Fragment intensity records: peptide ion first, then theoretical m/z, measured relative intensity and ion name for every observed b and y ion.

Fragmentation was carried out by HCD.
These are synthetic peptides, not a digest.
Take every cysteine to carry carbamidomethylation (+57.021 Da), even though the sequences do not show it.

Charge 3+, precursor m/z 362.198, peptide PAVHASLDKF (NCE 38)
166.086 ... 91% y1+
169.097 ... 100% b2+
203.116 ... 85% b4++
238.634 ... 17% b5++
268.166 ... 31% b3+
282.150 ... 24% b6++
294.181 ... 47% y2+
305.166 ... 1% y5++
396.206 ... 3% b8++
405.224 ... 48% b4+
409.208 ... 34% y3+
409.214 ... 34% y7++
476.262 ... 9% b5+
522.292 ... 3% y4+
563.294 ... 9% b6+
609.324 ... 5% y5+
680.361 ... 4% y6+
791.405 ... 1% b8+
817.420 ... 2% y7+

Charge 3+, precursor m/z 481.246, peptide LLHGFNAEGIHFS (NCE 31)
106.050 ... 1% y1+
227.175 ... 2% b2+
253.118 ... 12% y2+
280.645 ... 6% y5++
341.687 ... 12% b6++
364.234 ... 25% b3+
377.206 ... 6% b7++
390.177 ... 94% y3+
421.256 ... 14% b4+
503.261 ... 9% y4+
560.283 ... 100% y5+
568.324 ... 27% b5+
608.281 ... 3% y11++
682.367 ... 56% b6+
689.325 ... 35% y6+
753.404 ... 47% b7+
760.362 ... 11% y7+
939.468 ... 4% b9+
1052.552 ... 3% b10+
1078.495 ... 1% y10+

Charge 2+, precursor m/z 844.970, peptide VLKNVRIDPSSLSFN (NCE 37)
133.061 ... 52% y1+
213.160 ... 13% b2+
280.129 ... 37% y2+
341.255 ... 2% b3+
367.161 ... 4% y3+
455.298 ... 8% b4+
469.793 ... 12% b8++
518.319 ... 2% b9++
554.366 ... 3% b5+
561.835 ... 5% b10++
605.351 ... 8% b11++
661.893 ... 2% b12++
710.467 ... 14% b6+
751.362 ... 3% y7+
823.551 ... 4% b7+
938.578 ... 100% b8+
1035.631 ... 2% b9+
1122.663 ... 5% b10+
1135.574 ... 3% y10+
1209.695 ... 12% b11+
1234.643 ... 2% y11+
1322.779 ... 6% b12+
1348.686 ... 6% y12+
1409.811 ... 7% b13+
1476.781 ... 4% y13+

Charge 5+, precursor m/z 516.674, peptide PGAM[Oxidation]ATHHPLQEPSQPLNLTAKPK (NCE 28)
147.113 ... 5% y1+
155.081 ... 2% b2+
226.119 ... 2% b3+
244.166 ... 21% y2+
272.676 ... 4% y5++
327.875 ... 18% y9+++
329.218 ... 2% y6++
343.836 ... 3% b10+++
372.261 ... 5% y3+
386.240 ... 4% y7++
386.522 ... 21% b11+++
410.182 ... 15% b8++
429.536 ... 30% b12+++
431.922 ... 13% y12+++
442.782 ... 4% y8++
443.298 ... 14% y4+
458.708 ... 5% b9++
461.887 ... 17% b13+++
490.898 ... 19% b14+++
491.308 ... 100% y9++
515.250 ... 33% b10++
533.584 ... 3% b15+++
544.345 ... 26% y5+
555.338 ... 6% y10++
579.280 ... 41% b11++
598.854 ... 6% y11++
643.801 ... 87% b12++
647.380 ... 35% y12++
657.429 ... 12% y6+
682.298 ... 7% b7+
692.327 ... 4% b13++
735.843 ... 14% b14++
771.472 ... 31% y7+
799.873 ... 8% b15++
819.357 ... 7% b8+
884.556 ... 4% y8+
981.609 ... 10% y9+

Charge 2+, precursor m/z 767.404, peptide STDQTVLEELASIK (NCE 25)
147.113 ... 9% y1+
189.087 ... 13% b2+
260.197 ... 5% y2+
304.114 ... 7% b3+
347.229 ... 20% y3+
418.266 ... 13% y4+
432.173 ... 12% b4+
531.350 ... 8% y5+
533.220 ... 19% b5+
615.851 ... 6% y11++
632.289 ... 17% b6+
660.393 ... 18% y6+
673.364 ... 7% y12++
723.888 ... 1% y13++
745.373 ... 6% b7+
789.435 ... 40% y7+
874.415 ... 4% b8+
902.519 ... 100% y8+
1001.588 ... 48% y9+
1003.458 ... 3% b9+
1102.635 ... 45% y10+
1116.542 ... 5% b10+
1187.579 ... 5% b11+
1230.694 ... 9% y11+
1274.611 ... 1% b12+
1345.721 ... 12% y12+

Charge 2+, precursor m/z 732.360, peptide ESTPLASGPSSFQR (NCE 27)
175.119 ... 3% y1+
217.082 ... 1% b2+
303.178 ... 2% y2+
318.130 ... 2% b3+
389.696 ... 1% y7++
415.182 ... 1% b4+
433.212 ... 1% y8++
450.246 ... 3% y3+
468.730 ... 1% y9++
525.272 ... 1% y10++
528.266 ... 2% b5+
537.278 ... 3% y4+
573.799 ... 100% y11++
599.304 ... 3% b6+
624.310 ... 16% y5+
624.323 ... 16% y12++
686.336 ... 2% b7+
721.363 ... 17% y6+
743.357 ... 1% b8+
778.384 ... 32% y7+
865.416 ... 51% y8+
927.442 ... 1% b10+
936.453 ... 38% y9+
1049.537 ... 7% y10+
1146.590 ... 25% y11+
1247.638 ... 1% y12+

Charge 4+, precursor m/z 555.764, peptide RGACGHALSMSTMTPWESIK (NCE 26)
147.113 ... 12% y1+
320.143 ... 9% b6++
347.229 ... 5% y3+
355.661 ... 10% b7++
380.205 ... 63% y6++
412.203 ... 11% b8++
430.729 ... 14% y7++
455.719 ... 29% b9++
476.271 ... 5% y4+
487.885 ... 18% b14+++
521.240 ... 13% b10++
546.773 ... 8% y9++
564.755 ... 17% b11++
615.279 ... 28% b12++
639.278 ... 4% b6+
662.351 ... 14% y5+
680.800 ... 6% b13++
710.315 ... 5% b7+
759.404 ... 100% y6+
823.399 ... 7% b8+
860.451 ... 21% y7+
991.492 ... 5% y8+

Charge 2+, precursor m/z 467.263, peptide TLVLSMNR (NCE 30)
175.119 ... 7% y1+
215.139 ... 62% b2+
289.162 ... 2% y2+
314.207 ... 12% b3+
360.197 ... 1% y6++
420.202 ... 5% y3+
427.292 ... 1% b4+
507.234 ... 44% y4+
620.318 ... 76% y5+
645.364 ... 1% b6+
719.387 ... 100% y6+
832.471 ... 2% y7+